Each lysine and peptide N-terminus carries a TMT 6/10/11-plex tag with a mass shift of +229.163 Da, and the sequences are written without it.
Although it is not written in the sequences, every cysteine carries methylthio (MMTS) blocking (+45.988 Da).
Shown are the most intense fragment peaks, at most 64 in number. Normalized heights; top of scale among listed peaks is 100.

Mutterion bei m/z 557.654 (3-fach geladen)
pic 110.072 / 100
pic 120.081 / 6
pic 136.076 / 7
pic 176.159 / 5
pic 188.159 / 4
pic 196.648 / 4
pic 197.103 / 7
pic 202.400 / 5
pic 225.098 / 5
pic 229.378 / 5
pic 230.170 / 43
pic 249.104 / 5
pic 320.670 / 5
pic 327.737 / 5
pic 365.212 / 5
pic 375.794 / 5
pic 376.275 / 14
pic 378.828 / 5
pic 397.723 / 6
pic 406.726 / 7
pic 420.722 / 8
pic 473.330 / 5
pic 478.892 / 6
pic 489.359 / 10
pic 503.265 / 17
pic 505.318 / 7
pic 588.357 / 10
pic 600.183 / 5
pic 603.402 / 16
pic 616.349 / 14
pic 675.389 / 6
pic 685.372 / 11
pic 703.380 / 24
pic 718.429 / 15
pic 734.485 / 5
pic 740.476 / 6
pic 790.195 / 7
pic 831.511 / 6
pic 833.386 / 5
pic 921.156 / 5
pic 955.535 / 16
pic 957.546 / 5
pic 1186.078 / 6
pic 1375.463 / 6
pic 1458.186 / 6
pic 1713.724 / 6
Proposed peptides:
  SEGLSHLDNLK, secure
Calculated monoisotopic mass: 1669.9405 Da | Cleavages seen: 8 of 10 | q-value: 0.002 | Source protein: Hemoglobin subunit beta-1/2 (HBB1, P02057)
Peak labels: 110.072 imm. H | 230.170 tag ion | 703.380 b5 | 503.265 b3 | 603.402 y3 | 718.429 y4 | 616.349 b4 | 376.275 y1 | 685.372 b5-H2O | 489.359 y2 | 588.357 a4 | 420.722 b6++ | 197.103 SH-CO internal | 831.511 y5 | 675.389 a5 | 225.098 SH internal

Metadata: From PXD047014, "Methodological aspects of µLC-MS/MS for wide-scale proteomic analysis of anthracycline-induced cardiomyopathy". The biological material was derived from Oryctolagus cuniculus. The sample: strain: New Zealand White; material: left ventricular myocardium; tmt channels: daunorubicin-treated and saline control, 3 animals each. Proteins were subjected to digestion with trypsin. The measurements used Q Exactive as the mass spectrometer and HCD for fragmentation.